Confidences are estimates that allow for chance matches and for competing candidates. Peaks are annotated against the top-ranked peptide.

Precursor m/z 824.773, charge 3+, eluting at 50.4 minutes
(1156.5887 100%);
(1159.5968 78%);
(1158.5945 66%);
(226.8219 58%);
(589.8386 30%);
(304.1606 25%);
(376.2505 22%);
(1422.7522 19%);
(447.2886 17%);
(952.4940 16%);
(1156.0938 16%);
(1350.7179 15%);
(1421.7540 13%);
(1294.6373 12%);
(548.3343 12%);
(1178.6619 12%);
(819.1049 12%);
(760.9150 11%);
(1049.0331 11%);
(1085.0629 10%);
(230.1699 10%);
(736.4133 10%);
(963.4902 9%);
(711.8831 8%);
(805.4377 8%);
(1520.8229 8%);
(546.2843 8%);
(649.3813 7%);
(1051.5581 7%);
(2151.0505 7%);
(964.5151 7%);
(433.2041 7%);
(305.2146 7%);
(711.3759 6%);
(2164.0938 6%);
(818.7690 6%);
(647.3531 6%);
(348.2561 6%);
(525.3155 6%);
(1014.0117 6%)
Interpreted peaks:
| m/z | ion |
|---|---|
| 589.8386 | y7^2+ |
| 304.1606 | y2 |
| 376.2505 | b1 |
| 1422.7522 | y10 isotope |
| 447.2886 | b2 |
| 952.4940 | b7 |
| 1350.7179 | y9 |
| 1421.7540 | y10 |
| 1294.6373 | b11 |
| 548.3343 | b3 |
| 1178.6619 | y7 |
| 819.1049 | p-NH3^3+ |
| 760.9150 | y11^2+ |
| 1049.0331 | y17^2+ |
| 736.4133 | b5 |
| 711.8831 | y10^2+ isotope |
| 805.4377 | b6-H2O |
| 1520.8229 | y11 |
| 546.2843 | y4 |
| 649.3813 | b4 |
| 1051.5581 | b8 |
| 433.2041 | y3 |
| 305.2146 | tag ion |
| 711.3759 | y10^2+ |
| 818.7690 | p-H2O^3+ |
| 647.3531 | y8^2+ |
| 348.2561 | a1 |
| 525.3155 | y6^2+ |
First choice: [TMTpro]-AATTSSEVAGDEAK[TMTpro]IEER
Match confidence: confident
Modifications: a TMTpro tag on the N-terminus and a TMTpro tag on K14
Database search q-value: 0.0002
Source protein: Putative soluble lytic transglycosylase (mltE, Q6MNV6)
Protein's organism: Bdellovibrio bacteriovorus

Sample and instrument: The sample analysed here came from Bdellovibrio bacteriovorus HD100. Sample conditions: strain: HD100 and K-12 MG1655; material: cell pellet; genotype: wild type; medium: Ca/HEPES buffer. Enzymatic digestion was performed using trypsin. The experiment used Orbitrap Fusion Lumos as its mass spectrometer.